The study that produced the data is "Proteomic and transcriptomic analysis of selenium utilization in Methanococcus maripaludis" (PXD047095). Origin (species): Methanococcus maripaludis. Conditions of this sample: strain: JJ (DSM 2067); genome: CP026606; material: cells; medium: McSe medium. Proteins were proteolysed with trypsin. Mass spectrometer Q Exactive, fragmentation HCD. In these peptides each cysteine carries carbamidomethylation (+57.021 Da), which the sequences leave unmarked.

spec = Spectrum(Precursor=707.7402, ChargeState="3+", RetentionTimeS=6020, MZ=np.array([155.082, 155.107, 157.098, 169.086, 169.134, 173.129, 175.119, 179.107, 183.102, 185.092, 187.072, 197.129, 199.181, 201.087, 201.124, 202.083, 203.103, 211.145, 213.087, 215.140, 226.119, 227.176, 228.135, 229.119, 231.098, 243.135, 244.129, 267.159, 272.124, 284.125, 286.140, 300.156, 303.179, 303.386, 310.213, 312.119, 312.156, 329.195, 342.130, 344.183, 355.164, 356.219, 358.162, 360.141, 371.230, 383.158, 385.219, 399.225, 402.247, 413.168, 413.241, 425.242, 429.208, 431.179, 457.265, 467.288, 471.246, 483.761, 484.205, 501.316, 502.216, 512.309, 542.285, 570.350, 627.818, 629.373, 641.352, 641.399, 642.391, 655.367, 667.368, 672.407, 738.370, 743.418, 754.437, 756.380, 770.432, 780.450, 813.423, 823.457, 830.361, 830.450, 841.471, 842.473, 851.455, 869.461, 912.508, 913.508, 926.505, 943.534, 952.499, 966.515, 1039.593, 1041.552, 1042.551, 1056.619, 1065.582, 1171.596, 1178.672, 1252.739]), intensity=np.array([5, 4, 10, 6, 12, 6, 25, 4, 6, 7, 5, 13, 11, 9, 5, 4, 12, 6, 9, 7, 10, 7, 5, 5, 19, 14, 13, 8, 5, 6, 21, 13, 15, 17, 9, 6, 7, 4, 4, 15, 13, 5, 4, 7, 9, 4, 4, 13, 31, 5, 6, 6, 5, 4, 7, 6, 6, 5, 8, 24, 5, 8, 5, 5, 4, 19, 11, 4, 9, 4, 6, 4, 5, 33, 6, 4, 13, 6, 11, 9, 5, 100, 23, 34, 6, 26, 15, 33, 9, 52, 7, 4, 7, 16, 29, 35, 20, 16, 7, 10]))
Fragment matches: y1 +R 175.119, y2 +Q 303.179, y3 +V 402.247, y4 +V 501.316, y5 +Q 629.373, y6 +N 743.418, y7 +S 830.450, y8 +I 943.534, y9 +L 1056.619, y11 +PV 1252.739, b2 +VG 157.098, b3 +E 286.140, b4 +I 399.225, b5 +L 512.309, b6 +E 641.352, b7 +L 754.437, b8 +D 869.461, b9 +P 966.515, b10 +V 1065.582, b11 +L 1178.672, y3-NH3 385.219, y7-NH3 813.423, y8-NH3 926.505, y9-NH3 1039.593, b8-H2O 851.455, a4 371.230, a8 841.471, internal PV-CO 169.134, internal IS-CO 173.129, internal DP-CO 185.092, internal GE 187.072, internal PV 197.129, internal IL-CO 199.181, internal IS 201.124, internal SN 202.083, internal DP 213.087, internal EI-CO 215.140, internal IL 227.176, internal QV 228.135, internal LD 229.119, internal EI 243.135, internal GEI 300.156, internal PVL 310.213, internal DPV 312.156, internal EIL 356.219, internal ELD 358.162, internal GEIL 413.241, internal LDPV 425.242, internal SNQV 429.208, internal LELD 471.246
Best candidate: VGEILELDPVLISNQVVQR
How sure: 99%
Calculated monoisotopic mass: 2120.1841 Da; Share of listed intensity explained: 61%; Cleavages seen: 17 of 18; Order not fixed by the main ion series: V1-G2